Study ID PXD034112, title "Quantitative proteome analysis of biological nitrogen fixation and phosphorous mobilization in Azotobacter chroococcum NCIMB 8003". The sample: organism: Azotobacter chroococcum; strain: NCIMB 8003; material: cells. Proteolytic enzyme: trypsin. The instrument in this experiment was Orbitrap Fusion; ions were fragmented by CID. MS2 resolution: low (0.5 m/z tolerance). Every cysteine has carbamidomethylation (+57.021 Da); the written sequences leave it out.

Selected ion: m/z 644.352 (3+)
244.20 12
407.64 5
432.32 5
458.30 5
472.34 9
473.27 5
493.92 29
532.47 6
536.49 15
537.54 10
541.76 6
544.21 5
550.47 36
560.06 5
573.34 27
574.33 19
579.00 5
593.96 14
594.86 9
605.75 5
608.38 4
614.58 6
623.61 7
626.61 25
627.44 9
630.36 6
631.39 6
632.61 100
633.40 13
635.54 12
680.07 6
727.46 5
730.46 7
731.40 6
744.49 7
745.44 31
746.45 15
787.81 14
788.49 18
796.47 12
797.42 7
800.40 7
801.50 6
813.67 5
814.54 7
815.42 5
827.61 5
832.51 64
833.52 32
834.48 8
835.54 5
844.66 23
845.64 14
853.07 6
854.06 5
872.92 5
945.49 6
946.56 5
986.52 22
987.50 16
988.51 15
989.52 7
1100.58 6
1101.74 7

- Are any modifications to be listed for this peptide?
  No, there is none to report.

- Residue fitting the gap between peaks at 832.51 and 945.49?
  Observed 112.98, residue mass 113.08, matched to leucine or isoleucine (L/I).

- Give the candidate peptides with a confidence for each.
  MNKAELIDAISTATDLPK
Chance of being right: 99%
Lower-ranked matches: none found

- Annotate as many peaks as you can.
  244.20 = y2, 458.30 = b8++, 472.34 = y4, 493.92 = b9++, 550.47 = b10++, 573.34 = y5, 593.96 = b11++, 635.54 = b12-H2O++, 727.46 = y7-H2O, 730.46 = b14++, 745.44 = y7, 746.45 = y7 isotope, 787.81 = b15++, 800.40 = b7, 814.54 = y8-H2O, 832.51 = y8, 833.52 = y8 isotope, 844.66 = b16++, 945.49 = y9, 946.56 = y9 isotope, 986.52 = b9, 987.50 = b9 isotope

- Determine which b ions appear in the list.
  b7, b8, b9, b10, b11, b14, b15 and b16.

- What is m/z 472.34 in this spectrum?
  m/z 472.34 represents y4, namely the last 4 residues (DLPK), charge 1+.

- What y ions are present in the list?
  y2, y4, y5, y7, y8 and y9.

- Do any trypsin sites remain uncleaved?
  Yes: after K3 (1 in all).